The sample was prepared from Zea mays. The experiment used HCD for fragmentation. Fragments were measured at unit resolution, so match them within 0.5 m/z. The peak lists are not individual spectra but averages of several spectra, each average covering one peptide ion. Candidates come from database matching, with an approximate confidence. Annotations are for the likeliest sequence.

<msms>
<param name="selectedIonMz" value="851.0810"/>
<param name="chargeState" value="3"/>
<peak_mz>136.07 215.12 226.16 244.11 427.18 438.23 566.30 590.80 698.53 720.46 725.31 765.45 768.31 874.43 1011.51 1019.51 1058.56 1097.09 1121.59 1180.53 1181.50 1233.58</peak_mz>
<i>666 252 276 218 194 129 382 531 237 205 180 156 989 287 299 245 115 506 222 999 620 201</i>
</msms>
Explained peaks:
136.07 → immonium Y
590.80 → y10^2 or y15-H2O^3
1019.51 → y17^2
1121.59 → b10 or b20^2
1180.53 → y10
1181.50 → y10 13C
Rank 1: MVEPGHLDQ(deam)LLHPQFENPSAYK (prob. 0.30) or MVEPGHLDQLLHPQFEN(deam)PSAYK (prob. 0.15) or MVEPGHLDQLLHPQ(deam)FENPSAYK (prob. 0.15) or anything else (prob. 0.40)